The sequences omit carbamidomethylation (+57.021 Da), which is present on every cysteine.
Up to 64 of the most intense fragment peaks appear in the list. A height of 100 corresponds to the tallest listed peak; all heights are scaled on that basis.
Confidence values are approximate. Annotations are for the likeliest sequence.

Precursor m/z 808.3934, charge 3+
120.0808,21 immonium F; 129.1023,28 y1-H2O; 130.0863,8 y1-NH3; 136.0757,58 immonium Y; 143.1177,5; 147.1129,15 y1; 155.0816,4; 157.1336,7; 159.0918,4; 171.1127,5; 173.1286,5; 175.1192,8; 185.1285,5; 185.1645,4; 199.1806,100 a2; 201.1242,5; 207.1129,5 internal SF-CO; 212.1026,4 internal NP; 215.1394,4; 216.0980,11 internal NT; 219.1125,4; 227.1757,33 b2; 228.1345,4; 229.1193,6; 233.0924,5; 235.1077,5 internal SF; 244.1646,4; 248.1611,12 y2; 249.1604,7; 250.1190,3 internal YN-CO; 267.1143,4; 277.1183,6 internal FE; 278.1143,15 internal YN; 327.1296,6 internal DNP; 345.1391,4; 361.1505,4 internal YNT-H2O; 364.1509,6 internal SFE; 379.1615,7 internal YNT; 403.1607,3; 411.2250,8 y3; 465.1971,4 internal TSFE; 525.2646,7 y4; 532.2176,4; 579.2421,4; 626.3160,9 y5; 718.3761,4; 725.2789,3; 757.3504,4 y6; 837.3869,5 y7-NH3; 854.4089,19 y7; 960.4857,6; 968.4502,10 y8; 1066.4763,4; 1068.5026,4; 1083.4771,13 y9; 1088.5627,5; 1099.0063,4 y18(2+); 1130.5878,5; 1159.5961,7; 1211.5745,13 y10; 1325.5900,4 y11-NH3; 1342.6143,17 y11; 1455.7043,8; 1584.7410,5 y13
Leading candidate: IIYNTSFEIMKDNPMTNYTK
Certainty: very strong
Modified residues: none | Chemical formula: C108H167N25O34S2 | Calculated mass: 2422.1549 Da | Mass error: +1.4 ppm | Cleavages seen: 13 of 19 | From protein: Sulfotransferase (SULT1C, Q90WR6) | Protein positions: 235-254 | Organism: Gallus gallus

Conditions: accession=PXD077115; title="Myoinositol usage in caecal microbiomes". The material is from Gallus gallus. The study asks how gut bacteria of laying hens use myo-inositol, using anaerobic enrichment cultures from ileal and caecal digesta of three hens grown in minimal medium without myo-inositol, with unlabelled myo-inositol or with 13C-labelled myo-inositol. Cultures were sampled over a 36 h time course for metaproteomics with protein stable-isotope probing and 13C-NMR metabolomics. Conditions of this sample: material: enrichment culture cell pellet from caecal digesta; treatment: 13C-labelled myo-inositol, 1 mM; dose: 1 mM; time: 8 hour incubation; medium: anaerobic minimal medium, 39 °C. The peptides result from digestion with trypsin. Measured on Q Exactive HF (HCD).